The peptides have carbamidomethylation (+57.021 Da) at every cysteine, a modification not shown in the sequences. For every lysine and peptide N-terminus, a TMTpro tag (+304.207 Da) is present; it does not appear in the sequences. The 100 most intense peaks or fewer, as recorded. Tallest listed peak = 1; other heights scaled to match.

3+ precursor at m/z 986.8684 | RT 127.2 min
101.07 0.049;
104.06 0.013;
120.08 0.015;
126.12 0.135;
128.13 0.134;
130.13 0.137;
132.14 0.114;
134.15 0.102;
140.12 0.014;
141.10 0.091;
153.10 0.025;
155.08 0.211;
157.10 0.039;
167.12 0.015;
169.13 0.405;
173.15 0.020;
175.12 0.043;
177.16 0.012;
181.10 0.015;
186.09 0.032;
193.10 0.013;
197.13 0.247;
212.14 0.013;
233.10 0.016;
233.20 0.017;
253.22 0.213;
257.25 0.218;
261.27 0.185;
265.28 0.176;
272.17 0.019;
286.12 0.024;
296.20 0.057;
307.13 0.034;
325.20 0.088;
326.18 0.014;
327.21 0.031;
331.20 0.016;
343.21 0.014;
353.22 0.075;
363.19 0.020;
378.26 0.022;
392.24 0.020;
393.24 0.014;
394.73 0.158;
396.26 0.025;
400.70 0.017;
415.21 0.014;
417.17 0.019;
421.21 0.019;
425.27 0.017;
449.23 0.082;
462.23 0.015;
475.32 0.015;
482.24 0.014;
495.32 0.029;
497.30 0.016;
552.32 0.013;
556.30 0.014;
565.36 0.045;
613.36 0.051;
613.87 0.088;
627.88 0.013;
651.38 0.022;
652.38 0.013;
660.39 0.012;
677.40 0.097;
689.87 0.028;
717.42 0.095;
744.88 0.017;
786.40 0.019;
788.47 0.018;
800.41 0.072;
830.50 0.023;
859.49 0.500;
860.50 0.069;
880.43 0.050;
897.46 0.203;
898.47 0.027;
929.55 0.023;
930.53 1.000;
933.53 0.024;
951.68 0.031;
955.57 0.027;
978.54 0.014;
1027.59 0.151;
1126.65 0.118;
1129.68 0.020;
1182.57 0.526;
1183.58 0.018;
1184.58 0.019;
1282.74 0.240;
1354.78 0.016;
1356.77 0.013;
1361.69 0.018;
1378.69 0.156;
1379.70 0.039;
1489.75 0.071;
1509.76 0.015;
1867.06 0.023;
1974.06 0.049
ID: AVQGGAAAPVVGAVQPVPGMPPMTQAPR
Reliability: 0.99
Not ruled out: n/a
Modified residues: only the fixed ones; Chemical formula: C124[13C]7H217N35[15N]2O36S2; Theoretical neutral mass: 2957.5904 Da; Error: -2.4 ppm; Intensity explained: 62%; Backbone bonds with an ion: 15 of 27; Source protein: U1 small nuclear ribonucleoprotein A (Snrpa, A0A3L7H6Q2); Organism: Cricetulus griseus; Order taken from the database: A1-V2, Q3-G5, V11-G12, A13-Q15, P16-V17, P18-M20, P22-Q25
Peaks accounted for: 930.53: b8, 1182.57: y11, 859.49: b7, 197.13: int. PV, 1282.74: b12, 155.08: int. PG, 897.46: y8, 1378.69: y13, 1027.59: b9, 130.13: tag reporter, 126.12: tag reporter, 128.13: tag reporter, 1126.65: b10, 132.14: tag reporter, 134.15: tag reporter, 717.42: b5, 449.23: y8^2, 353.22: int. PVVG, 800.41: y7, 296.20: int. PVV, 880.43: y8-17, 101.07: immonium Q, 175.12: y1, 1379.70: y13 M+1, 157.10: int. VG, 186.09: int. QG, 286.12: int. PGM, 1184.58: y11 M+2, 272.17: y2, 788.47: b6, 1183.58: y11 M+1, 744.88: y14-18^2, 233.10: int. MT, 475.32: b2, 482.24: int. PVPGM, 326.18: y3-17, 343.21: y3, 104.06: immonium M

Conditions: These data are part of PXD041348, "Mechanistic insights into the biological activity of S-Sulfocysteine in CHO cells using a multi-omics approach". Taxon: Cricetulus griseus. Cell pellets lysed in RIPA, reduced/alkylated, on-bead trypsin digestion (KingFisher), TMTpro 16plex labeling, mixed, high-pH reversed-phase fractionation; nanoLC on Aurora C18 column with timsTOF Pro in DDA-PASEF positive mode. Recorded for this sample: run type: fraction series; strain: CHO-K1 GS; material: cells; extract: tryptic peptides, high pH reversed-phase fraction; fraction: fraction 4. Digestion protease: trypsin. The experiment used timsTOF Pro as its mass spectrometer.